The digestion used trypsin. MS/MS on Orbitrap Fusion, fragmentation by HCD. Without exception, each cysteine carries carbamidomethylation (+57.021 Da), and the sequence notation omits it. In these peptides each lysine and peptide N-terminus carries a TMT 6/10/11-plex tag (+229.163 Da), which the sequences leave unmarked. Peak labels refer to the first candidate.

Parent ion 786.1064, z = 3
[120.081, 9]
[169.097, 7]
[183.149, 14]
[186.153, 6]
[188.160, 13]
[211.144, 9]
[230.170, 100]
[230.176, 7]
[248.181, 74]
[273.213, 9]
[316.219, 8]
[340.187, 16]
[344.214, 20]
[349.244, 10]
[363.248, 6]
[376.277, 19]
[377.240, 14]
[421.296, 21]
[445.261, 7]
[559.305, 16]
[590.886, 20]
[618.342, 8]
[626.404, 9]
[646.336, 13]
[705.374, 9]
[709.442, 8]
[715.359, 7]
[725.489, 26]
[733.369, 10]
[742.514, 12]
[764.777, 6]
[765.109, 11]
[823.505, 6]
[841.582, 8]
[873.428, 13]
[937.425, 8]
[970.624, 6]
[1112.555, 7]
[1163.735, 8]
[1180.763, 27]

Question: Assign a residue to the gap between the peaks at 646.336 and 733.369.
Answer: The spacing of 87.033 matches serine (S), whose residue mass is 87.032.

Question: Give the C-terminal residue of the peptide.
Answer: Lysine, symbol K.

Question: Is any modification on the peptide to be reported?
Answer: Yes. Modification list: oxidation on M6.

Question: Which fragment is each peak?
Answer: 376.277: y1, 742.514: y4, 841.582: y5, 421.296: y5^2, 970.624: y6, 1180.763: y8, 590.886: y8^2, 626.404: y9^2, 344.214: b1, 445.261: b2, 559.305: b3, 646.336: b4, 733.369: b5, 937.425: b7, 725.489: y4-NH3, 363.248: y4-NH3^2, 1163.735: y8-NH3, 715.359: b5-H2O, 873.428: b7-CH4SO, 1112.555: b10-CH4SO, 316.219: a1, 618.342: a4, 705.374: a5, 764.777: p-CH4SO^3, 169.097: internal-PA, 183.149: internal-PL-CO, 211.144: internal-PL, 340.187: internal-PLE, 230.170: whole tag, 765.109: p-CH4SO^3 iso1

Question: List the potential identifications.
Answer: NTNSSM(+15.99)GPAAPLEVPLRK - 99%

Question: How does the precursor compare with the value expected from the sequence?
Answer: Calculated m/z: 786.1068; error: -0.5 ppm.

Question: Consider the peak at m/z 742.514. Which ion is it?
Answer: For m/z 742.514, the assignment is y4: the last 4 residues (PLRK), charge 1+.